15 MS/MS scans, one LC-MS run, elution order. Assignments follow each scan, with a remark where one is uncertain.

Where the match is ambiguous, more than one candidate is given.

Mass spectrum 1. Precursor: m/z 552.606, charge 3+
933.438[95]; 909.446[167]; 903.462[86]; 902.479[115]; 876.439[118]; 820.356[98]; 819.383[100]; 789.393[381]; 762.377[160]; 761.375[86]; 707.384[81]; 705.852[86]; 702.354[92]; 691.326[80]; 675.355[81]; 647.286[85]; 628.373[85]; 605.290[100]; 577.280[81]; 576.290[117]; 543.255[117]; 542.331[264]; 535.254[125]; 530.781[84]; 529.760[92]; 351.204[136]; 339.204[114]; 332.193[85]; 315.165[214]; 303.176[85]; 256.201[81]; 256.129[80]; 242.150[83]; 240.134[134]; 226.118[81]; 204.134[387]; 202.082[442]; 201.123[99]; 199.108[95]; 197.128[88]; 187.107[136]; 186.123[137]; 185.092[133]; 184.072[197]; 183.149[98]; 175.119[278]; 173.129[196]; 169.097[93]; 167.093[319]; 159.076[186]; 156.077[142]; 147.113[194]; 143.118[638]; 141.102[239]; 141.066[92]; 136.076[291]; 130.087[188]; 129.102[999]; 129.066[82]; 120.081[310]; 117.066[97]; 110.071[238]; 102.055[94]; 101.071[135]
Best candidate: KTGQAPGFTYTD(cam)ANK
Confidence: 25%
Competing matches: AGQASAGC(cam)SRATIGYGK as its M+1 isotope, probability 25%; K(cam)TGQAPGFTYTDANK, probability 5%; (cam)-KTGQAPGFTYTDANK, probability 5%
Fragment matches (top candidate): [(101.071, "Q immonium"), (120.081, "F immonium"), (129.102, "y1-H2O"), (130.087, "y1-NH3"), (136.076, "Y immonium"), (147.113, "y1"), (315.165, "y3-NH3"), (332.193, "y3"), (605.290, "y5")]

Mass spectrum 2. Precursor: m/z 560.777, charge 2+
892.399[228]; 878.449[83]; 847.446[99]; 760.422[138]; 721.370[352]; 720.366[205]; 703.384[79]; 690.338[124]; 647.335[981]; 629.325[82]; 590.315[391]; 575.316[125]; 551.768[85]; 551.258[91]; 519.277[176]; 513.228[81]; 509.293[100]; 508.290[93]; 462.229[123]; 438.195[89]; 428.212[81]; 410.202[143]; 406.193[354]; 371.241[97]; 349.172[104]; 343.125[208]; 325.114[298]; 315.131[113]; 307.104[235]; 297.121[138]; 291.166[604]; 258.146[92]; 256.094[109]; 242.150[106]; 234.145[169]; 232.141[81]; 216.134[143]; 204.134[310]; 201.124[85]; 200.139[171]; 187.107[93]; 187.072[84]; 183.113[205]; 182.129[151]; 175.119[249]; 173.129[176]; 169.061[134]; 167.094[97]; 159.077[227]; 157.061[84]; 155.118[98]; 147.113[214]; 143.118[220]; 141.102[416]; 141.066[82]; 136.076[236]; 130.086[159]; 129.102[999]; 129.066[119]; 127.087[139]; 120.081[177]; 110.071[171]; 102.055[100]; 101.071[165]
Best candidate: EGSSIGAID(cam)SK
Confidence: 75%
Fragment matches: [(102.055, "a1"), (129.102, "y1-H2O"), (130.086, "y1-NH3"), (147.113, "y1"), (159.077, "a2"), (169.061, "b2-H2O"), (187.072, "b2"), (216.134, "y2-H2O"), (234.145, "y2"), (242.150, "internal IGA"), (256.094, "b3-H2O"), (258.146, "internal SIG"), (343.125, "b4-H2O"), (406.193, "y3"), (513.228, "b6-H2O"), (519.277, "y4"), (551.768, "precursor-H2O^2"), (590.315, "y5"), (629.325, "y6-H2O"), (647.335, "y6"), (760.422, "y7"), (847.446, "y8")]

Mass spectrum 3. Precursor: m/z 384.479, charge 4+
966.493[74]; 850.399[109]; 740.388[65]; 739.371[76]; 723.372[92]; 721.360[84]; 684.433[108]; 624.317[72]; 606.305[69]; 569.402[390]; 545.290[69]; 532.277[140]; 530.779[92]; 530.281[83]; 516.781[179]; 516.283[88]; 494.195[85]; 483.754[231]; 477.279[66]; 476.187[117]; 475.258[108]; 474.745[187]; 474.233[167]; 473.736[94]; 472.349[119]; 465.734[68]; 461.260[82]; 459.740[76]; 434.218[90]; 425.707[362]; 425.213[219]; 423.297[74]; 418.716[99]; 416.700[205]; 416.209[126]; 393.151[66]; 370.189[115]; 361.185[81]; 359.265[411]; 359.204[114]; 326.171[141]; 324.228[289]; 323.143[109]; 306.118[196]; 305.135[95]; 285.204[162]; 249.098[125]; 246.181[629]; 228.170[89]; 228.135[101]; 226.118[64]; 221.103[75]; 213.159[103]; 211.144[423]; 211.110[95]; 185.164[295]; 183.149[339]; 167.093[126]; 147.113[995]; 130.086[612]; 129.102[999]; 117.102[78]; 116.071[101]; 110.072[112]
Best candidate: VQH(cam)STLKDPLIVK
Confidence: 35%
Competing matches: (cam)-VQHSTLKDPLIVK, probability 25%; VQHSTLK(cam)DPLIVK, probability 5%
Too few site-determining ions to place the modification firmly.
Fragment matches (top candidate): [(110.072, "H immonium"), (129.102, "y1-H2O"), (130.086, "y1-NH3"), (147.113, "y1"), (211.110, "b2-NH3"), (228.135, "b2"), (228.170, "y2-H2O"), (246.181, "y2"), (285.204, "y5^2"), (324.228, "internal PLI"), (326.171, "internal DPL"), (359.265, "y3"), (423.297, "internal PLIV"), (472.349, "y4"), (474.745, "b8-H2O^2"), (483.754, "b8^2"), (532.277, "b9^2"), (569.402, "y5"), (684.433, "y6"), (723.372, "b6"), (966.493, "b8")]

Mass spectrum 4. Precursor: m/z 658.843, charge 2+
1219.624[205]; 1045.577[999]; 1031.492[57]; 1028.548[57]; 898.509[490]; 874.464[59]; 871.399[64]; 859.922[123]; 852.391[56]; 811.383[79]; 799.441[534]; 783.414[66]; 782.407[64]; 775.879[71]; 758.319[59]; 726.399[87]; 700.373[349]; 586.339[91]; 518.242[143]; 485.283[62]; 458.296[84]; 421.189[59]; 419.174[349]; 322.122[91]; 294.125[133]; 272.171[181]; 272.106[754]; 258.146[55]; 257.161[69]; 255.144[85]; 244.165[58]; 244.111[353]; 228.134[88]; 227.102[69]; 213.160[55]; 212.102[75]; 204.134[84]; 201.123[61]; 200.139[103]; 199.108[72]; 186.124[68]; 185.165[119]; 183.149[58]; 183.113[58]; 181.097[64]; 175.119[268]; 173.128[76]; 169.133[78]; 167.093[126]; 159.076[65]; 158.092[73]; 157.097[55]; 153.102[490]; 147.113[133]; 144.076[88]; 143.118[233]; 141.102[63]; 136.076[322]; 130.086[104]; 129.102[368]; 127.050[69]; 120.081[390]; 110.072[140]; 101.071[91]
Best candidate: (carb)-PMFVVNTNVPR
Confidence: 65%
Fragment matches: [(120.081, "F immonium"), (158.092, "y1-NH3"), (175.119, "y1"), (244.111, "a2"), (255.144, "y2-NH3"), (272.106, "b2"), (272.171, "y2"), (419.174, "b3"), (485.283, "y4"), (518.242, "b4"), (700.373, "y6"), (782.407, "y7-NH3"), (799.441, "y7"), (898.509, "y8"), (1028.548, "y9-NH3"), (1045.577, "y9")]

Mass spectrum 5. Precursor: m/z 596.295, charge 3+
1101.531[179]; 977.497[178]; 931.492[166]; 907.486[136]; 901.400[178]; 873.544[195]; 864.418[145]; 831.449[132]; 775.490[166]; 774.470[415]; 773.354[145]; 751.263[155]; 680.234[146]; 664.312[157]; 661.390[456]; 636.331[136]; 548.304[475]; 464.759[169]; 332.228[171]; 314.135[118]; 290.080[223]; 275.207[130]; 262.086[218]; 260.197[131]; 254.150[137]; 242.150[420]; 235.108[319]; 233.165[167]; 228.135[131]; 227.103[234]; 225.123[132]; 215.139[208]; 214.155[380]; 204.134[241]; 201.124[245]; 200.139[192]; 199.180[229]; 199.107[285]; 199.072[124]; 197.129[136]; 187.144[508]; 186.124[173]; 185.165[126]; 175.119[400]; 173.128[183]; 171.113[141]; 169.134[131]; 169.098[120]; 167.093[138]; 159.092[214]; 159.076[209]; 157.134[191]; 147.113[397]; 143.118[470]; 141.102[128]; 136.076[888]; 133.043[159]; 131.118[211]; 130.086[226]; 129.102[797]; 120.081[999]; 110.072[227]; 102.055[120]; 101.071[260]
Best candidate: C(cam)EFQDAYVLLSE(cam)KK
Confidence: 50%
Competing matches: C(cam)EFQDAYVLLSEK(cam)K, probability 25%
Too few site-determining ions to place the modification firmly.
Fragment matches (top candidate): [(101.071, "Q immonium"), (102.055, "E immonium"), (120.081, "F immonium"), (129.102, "y1-H2O"), (130.086, "y1-NH3"), (133.043, "a1"), (136.076, "Y immonium"), (147.113, "y1"), (262.086, "a2"), (275.207, "y2"), (290.080, "b2"), (548.304, "y4"), (661.390, "y5"), (680.234, "b5"), (751.263, "b6"), (774.470, "y6"), (873.544, "y7")]

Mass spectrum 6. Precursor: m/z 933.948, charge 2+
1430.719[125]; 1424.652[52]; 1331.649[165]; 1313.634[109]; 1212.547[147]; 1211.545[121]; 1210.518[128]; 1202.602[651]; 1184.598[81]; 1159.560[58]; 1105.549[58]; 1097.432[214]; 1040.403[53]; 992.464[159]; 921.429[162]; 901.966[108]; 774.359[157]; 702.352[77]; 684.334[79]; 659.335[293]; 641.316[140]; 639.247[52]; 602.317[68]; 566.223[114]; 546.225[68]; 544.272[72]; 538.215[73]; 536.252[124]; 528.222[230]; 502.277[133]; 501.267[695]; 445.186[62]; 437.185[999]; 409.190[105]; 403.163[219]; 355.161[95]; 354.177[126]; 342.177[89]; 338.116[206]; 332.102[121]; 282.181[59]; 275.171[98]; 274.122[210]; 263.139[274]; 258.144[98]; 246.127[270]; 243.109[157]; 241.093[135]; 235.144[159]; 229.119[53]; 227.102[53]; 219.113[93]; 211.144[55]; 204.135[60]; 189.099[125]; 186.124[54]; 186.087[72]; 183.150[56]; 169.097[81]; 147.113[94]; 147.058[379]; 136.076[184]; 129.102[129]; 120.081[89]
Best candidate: (carb)-VYMVEPLAFDGTPEQK
Confidence: 55%
Fragment matches: [(120.081, "F immonium"), (129.102, "y1-H2O"), (136.076, "Y immonium"), (147.113, "y1"), (183.150, "internal PL-CO"), (211.144, "internal PL"), (219.113, "internal AF"), (227.102, "internal EP"), (229.119, "internal VE"), (258.144, "y2-NH3"), (275.171, "y2"), (282.181, "internal PLA"), (355.161, "internal PEQ"), (409.190, "a3"), (437.185, "b3"), (501.267, "y4"), (536.252, "b4"), (544.272, "y10-H2O^2"), (602.317, "y5"), (659.335, "y6"), (774.359, "y7"), (921.429, "y8"), (992.464, "y9"), (1105.549, "y10"), (1184.598, "y11-H2O"), (1202.602, "y11"), (1313.634, "y12-H2O"), (1331.649, "y12"), (1430.719, "y13")]

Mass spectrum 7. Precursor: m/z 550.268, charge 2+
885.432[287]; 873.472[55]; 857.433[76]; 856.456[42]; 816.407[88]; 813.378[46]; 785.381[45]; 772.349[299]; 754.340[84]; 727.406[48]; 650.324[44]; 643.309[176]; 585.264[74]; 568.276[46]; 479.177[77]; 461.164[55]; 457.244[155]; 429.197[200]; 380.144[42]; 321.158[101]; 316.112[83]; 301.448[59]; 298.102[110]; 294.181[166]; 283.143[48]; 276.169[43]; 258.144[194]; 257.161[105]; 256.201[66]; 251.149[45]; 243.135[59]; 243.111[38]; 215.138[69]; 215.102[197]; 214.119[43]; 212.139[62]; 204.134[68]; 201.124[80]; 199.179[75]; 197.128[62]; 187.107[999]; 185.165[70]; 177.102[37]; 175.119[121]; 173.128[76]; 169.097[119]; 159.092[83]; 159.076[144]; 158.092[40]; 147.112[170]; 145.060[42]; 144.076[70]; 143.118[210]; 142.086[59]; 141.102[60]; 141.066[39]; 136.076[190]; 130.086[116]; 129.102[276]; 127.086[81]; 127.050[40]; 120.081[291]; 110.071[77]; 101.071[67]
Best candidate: DVIEE(cam)YFK
Confidence: 65%
Competing matches: DVIE(cam)EYFK, probability 10%
Too few site-determining ions to place the modification firmly.
Fragment matches (top candidate): [(120.081, "F immonium"), (129.102, "y1-H2O"), (130.086, "y1-NH3"), (136.076, "Y immonium"), (147.112, "y1"), (187.107, "a2"), (215.102, "b2"), (215.138, "internal IE-CO"), (243.135, "internal IE"), (276.169, "y2-H2O"), (294.181, "y2"), (298.102, "internal EE(cam)-H2O"), (316.112, "internal EE(cam)"), (429.197, "internal IEE(cam)"), (457.244, "y3"), (461.164, "internal EE(cam)Y-H2O"), (479.177, "internal EE(cam)Y"), (643.309, "y4"), (754.340, "y5-H2O"), (772.349, "y5"), (885.432, "y6")]

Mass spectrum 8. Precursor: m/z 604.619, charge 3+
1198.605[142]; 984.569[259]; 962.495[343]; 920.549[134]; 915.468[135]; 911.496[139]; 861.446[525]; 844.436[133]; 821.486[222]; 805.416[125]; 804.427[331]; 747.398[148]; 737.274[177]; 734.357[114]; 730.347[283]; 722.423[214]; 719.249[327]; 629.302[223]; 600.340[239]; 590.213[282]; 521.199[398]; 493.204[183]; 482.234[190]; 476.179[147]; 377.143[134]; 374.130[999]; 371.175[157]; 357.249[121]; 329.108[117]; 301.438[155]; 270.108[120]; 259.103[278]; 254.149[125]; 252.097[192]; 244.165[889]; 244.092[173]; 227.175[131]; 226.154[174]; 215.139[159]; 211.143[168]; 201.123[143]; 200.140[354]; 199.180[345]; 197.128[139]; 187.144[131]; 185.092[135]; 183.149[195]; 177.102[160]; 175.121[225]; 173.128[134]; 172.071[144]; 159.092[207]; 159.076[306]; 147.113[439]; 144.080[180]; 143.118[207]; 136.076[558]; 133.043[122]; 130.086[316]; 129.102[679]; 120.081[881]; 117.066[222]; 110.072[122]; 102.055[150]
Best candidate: (cam)-SNDFSEITGGFDQLPK
Confidence: 75%
Fragment matches: [(102.055, "E immonium"), (117.066, "a1"), (120.081, "F immonium"), (129.102, "y1-H2O"), (130.086, "y1-NH3"), (147.113, "y1"), (159.076, "internal TG"), (183.149, "internal LP-CO"), (187.144, "internal IT-CO"), (197.128, "internal IT-H2O"), (211.143, "internal LP"), (215.139, "internal IT"), (226.154, "y2-H2O"), (244.092, "internal DQ"), (244.165, "y2"), (259.103, "b2"), (357.249, "y3"), (374.130, "b3"), (377.143, "internal NDF"), (493.204, "a4"), (521.199, "b4"), (590.213, "b5-H2O"), (600.340, "y5"), (737.274, "b6"), (747.398, "y6"), (804.427, "y7"), (861.446, "y8"), (962.495, "y9")]

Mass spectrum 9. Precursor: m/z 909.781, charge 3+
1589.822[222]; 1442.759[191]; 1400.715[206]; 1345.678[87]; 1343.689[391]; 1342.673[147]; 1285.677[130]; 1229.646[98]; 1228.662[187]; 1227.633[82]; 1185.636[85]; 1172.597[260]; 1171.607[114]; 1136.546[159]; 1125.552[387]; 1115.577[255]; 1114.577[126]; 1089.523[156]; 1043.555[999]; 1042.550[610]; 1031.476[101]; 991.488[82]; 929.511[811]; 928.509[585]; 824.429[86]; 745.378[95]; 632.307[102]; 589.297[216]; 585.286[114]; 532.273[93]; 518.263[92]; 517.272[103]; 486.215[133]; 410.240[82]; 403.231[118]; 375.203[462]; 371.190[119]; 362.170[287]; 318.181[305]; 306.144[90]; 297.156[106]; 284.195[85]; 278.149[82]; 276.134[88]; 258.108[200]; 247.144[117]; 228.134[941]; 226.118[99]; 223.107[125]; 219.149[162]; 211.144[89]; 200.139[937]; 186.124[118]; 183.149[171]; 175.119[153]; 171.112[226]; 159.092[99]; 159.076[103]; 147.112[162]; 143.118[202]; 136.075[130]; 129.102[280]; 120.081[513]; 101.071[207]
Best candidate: GLLGNPIC(cam)SPDYWKPSTFGGEVGFK as its M+1 isotope
Confidence: 70%
Fragment matches: [(120.081, "F immonium"), (129.102, "y1-H2O"), (136.075, "Y immonium"), (143.118, "a2"), (147.112, "y1"), (159.092, "W immonium"), (171.112, "b2"), (284.195, "b3"), (991.488, "b10-H2O"), (1031.476, "y18^2"), (1125.552, "y11"), (1136.546, "y20^2")]

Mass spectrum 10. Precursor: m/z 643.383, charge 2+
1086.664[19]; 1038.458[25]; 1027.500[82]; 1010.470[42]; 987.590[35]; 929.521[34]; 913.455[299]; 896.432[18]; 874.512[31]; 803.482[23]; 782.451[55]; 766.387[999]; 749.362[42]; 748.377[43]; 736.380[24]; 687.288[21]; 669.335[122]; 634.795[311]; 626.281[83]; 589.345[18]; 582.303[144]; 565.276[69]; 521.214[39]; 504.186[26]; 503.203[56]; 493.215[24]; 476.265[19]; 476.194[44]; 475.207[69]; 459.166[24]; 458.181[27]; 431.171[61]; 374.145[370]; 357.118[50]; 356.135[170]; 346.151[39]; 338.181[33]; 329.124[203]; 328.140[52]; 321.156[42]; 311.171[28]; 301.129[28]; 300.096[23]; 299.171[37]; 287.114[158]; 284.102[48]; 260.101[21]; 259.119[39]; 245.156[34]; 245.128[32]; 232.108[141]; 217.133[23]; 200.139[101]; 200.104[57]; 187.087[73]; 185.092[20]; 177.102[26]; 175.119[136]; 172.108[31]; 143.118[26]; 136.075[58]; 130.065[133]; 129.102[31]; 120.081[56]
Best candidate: (cam)-AAVLATLLFPGR
Confidence: 40%
Fragment matches: [(120.081, "F immonium"), (172.108, "a2"), (175.119, "y1"), (200.104, "b2"), (299.171, "b3"), (476.265, "y4"), (589.345, "y5"), (803.482, "y7"), (874.512, "y8"), (987.590, "y9"), (1086.664, "y10")]

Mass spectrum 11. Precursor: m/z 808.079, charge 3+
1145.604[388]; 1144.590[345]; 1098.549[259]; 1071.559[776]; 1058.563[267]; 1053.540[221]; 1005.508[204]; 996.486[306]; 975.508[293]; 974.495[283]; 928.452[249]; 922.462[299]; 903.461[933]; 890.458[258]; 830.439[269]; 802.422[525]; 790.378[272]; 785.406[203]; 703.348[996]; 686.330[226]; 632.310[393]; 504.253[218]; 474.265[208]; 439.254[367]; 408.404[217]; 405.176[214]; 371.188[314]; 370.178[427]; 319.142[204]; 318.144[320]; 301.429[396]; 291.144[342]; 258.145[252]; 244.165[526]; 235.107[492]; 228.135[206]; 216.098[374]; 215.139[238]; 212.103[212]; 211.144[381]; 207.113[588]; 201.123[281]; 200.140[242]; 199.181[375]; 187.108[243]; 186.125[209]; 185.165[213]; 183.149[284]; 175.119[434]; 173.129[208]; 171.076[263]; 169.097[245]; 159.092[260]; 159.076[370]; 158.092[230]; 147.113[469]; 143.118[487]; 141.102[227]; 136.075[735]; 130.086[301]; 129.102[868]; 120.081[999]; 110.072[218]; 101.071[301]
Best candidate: AYTSPLIDLFNNPATVAQNSQR as its M+2 isotope
Confidence: 85%
Modified residues: none; Calculated mass: 2419.2132 Da; Protein match: BAR/IMD domain-containing adapter protein 2-like 1 (BAIAP2L1, F6QUR8); Position in protein: 293-314; Order taken from the database: A1-Y2, T3-N12, N19-Q21
Fragment matches: [(101.071, "Q immonium"), (120.081, "F immonium"), (136.075, "Y immonium"), (158.092, "y1-NH3"), (175.119, "y1"), (207.113, "a2"), (235.107, "b2"), (318.144, "b3-H2O"), (405.176, "b4-H2O"), (439.254, "internal PLID"), (504.253, "y4"), (632.310, "y5"), (686.330, "y6-NH3"), (703.348, "y6"), (802.422, "y7"), (903.461, "y8"), (974.495, "y9"), (1053.540, "y10-H2O"), (1071.559, "y10")]

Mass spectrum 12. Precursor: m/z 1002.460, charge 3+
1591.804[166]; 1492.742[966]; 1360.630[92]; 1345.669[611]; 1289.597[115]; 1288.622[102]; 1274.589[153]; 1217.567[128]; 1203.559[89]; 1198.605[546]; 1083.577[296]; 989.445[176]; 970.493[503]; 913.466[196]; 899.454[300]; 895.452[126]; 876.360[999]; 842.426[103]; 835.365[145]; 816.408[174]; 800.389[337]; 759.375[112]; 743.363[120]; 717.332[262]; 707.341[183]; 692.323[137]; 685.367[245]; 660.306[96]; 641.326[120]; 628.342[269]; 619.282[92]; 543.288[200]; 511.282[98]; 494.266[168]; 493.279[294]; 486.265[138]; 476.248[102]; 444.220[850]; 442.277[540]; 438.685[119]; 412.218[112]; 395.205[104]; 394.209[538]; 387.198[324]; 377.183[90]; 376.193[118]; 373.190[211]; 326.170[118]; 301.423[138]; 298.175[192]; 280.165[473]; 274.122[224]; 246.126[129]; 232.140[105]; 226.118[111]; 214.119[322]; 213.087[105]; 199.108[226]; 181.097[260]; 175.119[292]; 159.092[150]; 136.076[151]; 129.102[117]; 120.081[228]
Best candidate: ETIFPYLEDVPDPQANWIPC(cam)QDSNR as its M+1 isotope
Confidence: 50%
Competing matches: ETIFPYLEDVPDPQAN(deam)WIPC(cam)QDSNR, probability 25%; ETIFPYLEDVPDPQ(deam)ANWIPC(cam)QDSNR, probability 15%
A deamidated peptide is hard to tell from a heavier isotope of the unmodified one.
Fragment matches (top candidate): [(120.081, "F immonium"), (136.076, "Y immonium"), (159.092, "W immonium"), (175.119, "y1"), (213.087, "b2-H2O"), (326.170, "b3-H2O"), (376.193, "y3"), (438.685, "y7^2"), (619.282, "y5"), (876.360, "y7"), (989.445, "y8")]

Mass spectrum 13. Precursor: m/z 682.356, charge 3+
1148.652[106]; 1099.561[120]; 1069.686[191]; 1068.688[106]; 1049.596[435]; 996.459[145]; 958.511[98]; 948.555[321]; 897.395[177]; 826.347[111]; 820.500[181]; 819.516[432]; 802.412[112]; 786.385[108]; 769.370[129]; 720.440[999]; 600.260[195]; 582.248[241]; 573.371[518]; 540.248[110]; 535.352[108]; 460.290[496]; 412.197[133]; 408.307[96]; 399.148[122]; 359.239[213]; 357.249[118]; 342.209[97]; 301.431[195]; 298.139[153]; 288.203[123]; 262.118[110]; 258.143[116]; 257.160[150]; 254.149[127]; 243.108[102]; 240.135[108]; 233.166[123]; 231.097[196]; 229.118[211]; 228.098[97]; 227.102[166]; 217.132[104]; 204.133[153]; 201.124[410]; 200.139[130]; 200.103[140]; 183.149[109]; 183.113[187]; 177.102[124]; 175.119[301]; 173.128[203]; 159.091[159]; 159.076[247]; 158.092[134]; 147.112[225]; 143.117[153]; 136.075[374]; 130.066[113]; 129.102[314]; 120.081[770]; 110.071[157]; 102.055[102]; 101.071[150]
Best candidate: EVAQD(cam)PEAVTEVFLTALR
Confidence: 60%
Competing matches: (cam)-EVAQDPEAVTEVFLTALR, probability 5%
Too few site-determining ions to place the modification firmly.
Fragment matches (top candidate): [(101.071, "Q immonium"), (102.055, "a1"), (120.081, "F immonium"), (158.092, "y1-NH3"), (175.119, "y1"), (200.103, "internal AQ"), (201.124, "a2"), (227.102, "internal PE"), (229.118, "b2"), (231.097, "internal TE"), (288.203, "y2"), (298.139, "internal PEA"), (342.209, "y3-NH3"), (359.239, "y3"), (399.148, "internal D(cam)PE"), (460.290, "y4"), (573.371, "y5"), (582.248, "b5-H2O"), (600.260, "b5"), (720.440, "y6"), (819.516, "y7"), (826.347, "b7"), (897.395, "b8"), (948.555, "y8"), (958.511, "y17^2"), (996.459, "b9"), (1049.596, "y9"), (1148.652, "y10")]

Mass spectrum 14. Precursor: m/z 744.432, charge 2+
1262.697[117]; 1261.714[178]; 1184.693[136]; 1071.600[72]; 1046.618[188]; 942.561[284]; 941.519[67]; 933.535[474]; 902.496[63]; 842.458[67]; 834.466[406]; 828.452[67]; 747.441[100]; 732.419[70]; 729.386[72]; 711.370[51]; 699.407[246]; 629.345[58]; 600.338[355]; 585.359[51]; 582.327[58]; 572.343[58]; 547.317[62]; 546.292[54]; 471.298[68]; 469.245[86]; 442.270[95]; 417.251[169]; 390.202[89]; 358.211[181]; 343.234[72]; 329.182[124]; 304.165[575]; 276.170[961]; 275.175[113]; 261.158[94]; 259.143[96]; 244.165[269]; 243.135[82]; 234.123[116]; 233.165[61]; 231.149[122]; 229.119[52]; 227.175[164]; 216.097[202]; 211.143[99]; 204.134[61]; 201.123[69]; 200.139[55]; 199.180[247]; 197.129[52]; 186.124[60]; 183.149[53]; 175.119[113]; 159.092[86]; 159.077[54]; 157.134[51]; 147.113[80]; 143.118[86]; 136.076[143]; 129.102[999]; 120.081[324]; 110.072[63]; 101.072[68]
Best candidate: (cam)-VFLEPLFLEVPK
Confidence: 65%
Fragment matches: [(120.081, "F immonium"), (129.102, "a1"), (147.113, "y1"), (183.149, "internal PL-CO"), (197.129, "internal VP"), (201.123, "internal EV-CO"), (211.143, "internal PL"), (229.119, "internal EV"), (233.165, "internal FL-CO"), (243.135, "internal LE"), (244.165, "y2"), (261.158, "internal FL"), (276.170, "a2"), (304.165, "b2"), (343.234, "y3"), (358.211, "internal PLF"), (390.202, "internal FLE"), (417.251, "b3"), (471.298, "internal PLFL"), (546.292, "b4"), (585.359, "y5"), (600.338, "internal PLFLE"), (699.407, "internal PLFLEV"), (942.561, "y8"), (1071.600, "y9"), (1184.693, "y10")]

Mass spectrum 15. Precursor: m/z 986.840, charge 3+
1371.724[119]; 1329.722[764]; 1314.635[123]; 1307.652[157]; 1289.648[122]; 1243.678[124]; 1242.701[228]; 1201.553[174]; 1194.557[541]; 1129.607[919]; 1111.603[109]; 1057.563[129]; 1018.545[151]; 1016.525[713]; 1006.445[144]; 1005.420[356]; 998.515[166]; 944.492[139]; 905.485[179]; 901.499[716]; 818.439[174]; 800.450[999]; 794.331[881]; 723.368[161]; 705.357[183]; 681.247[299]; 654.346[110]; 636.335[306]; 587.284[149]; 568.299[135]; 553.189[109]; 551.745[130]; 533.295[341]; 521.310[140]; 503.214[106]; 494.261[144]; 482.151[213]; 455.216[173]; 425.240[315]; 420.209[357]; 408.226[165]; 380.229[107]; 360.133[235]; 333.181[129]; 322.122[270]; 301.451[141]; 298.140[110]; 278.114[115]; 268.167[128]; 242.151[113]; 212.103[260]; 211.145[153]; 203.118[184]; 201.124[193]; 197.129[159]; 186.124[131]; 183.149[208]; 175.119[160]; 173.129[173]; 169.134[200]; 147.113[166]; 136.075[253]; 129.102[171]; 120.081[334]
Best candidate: (carb)-FMC(cam)AQLPNPVLDSISIIDTPGILSGEK
Confidence: 80%
Fragment matches: [(120.081, "F immonium"), (129.102, "y1-H2O"), (147.113, "y1"), (169.134, "internal PV-CO"), (173.129, "internal SI-CO"), (183.149, "internal LP-CO"), (197.129, "internal PV"), (201.124, "internal SI"), (211.145, "internal LP"), (212.103, "internal PN"), (242.151, "internal QL"), (268.167, "internal PGI"), (322.122, "b2"), (333.181, "y3"), (360.133, "internal C(cam)AQ"), (408.226, "internal PNPV"), (420.209, "y4"), (425.240, "internal PVLD"), (482.151, "b3"), (521.310, "internal PNPVL"), (533.295, "y5"), (553.189, "b4"), (636.335, "internal PNPVLD"), (681.247, "b5"), (794.331, "b6"), (800.450, "y8"), (901.499, "y9"), (998.515, "y10-H2O"), (1005.420, "b8"), (1016.525, "y10"), (1111.603, "y11-H2O"), (1129.607, "y11"), (1201.553, "b10"), (1242.701, "y12"), (1314.635, "b11"), (1329.722, "y13")]

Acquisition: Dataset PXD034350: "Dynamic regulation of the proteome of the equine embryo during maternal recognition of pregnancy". The origin of the sample is Equus caballus. The study examines how the proteome and transcriptome of the equine embryo change during maternal recognition of pregnancy. Embryos were collected by uterine flushing from mares on days 10 to 13 after ovulation, and proteins were compared mainly between small (≤5 mm) and large (≥7 mm) embryos. The sample: material: embryo (conceptus). Protease used: trypsin. These are HCD spectra acquired on Q Exactive HF.